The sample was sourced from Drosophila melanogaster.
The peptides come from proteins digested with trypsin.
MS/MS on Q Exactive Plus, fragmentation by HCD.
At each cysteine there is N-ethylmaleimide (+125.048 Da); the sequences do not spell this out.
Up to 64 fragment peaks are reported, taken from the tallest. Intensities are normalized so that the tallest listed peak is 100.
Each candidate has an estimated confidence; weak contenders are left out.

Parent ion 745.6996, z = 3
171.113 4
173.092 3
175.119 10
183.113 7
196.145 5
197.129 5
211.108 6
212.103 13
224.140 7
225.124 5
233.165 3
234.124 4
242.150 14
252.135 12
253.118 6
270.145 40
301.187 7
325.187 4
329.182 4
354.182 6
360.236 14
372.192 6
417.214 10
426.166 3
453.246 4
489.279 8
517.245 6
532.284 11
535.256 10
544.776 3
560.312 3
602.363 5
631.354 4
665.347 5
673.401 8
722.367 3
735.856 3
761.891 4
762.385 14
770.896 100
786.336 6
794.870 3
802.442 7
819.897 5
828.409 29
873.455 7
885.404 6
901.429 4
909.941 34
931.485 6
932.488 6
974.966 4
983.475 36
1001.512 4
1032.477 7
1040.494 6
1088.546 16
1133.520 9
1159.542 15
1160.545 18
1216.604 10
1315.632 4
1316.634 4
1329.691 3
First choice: (+42.01)-LNFYDPNLQSQQNVGDGKR
Est. probability: 75%
Alternative assignments: none
Precursor neutral mass: 2234.077 Da
Fragment assignments:
* 770.896 = y14^2+
* 270.145 = b2
* 983.475 = y17^2+
* 909.941 = y16^2+
* 828.409 = y15^2+
* 1088.546 = y10
* 360.236 = y3
* 242.150 = a2
* 762.385 = y14-17^2+
* 212.103 = int(PN)
* 252.135 = b2-18
* 532.284 = y5
* 417.214 = b3
* 175.119 = y1
* 1216.604 = y11
* 873.455 = y8
* 253.118 = b2-17
* 1040.494 = y18^2+
* 819.897 = y15-17^2+
* 665.347 = y12^2+
* 453.246 = int(PNLQ)
* 1001.512 = y9
* 631.354 = y6
* 974.966 = y17-17^2+
* 325.187 = int(PNL)
* 329.182 = int(LQS)
* 761.891 = y14-18^2+
* 901.429 = y16-17^2+
* 544.776 = y10^2+
* 722.367 = y13^2+
* 1329.691 = y12
* 426.166 = int(FYD)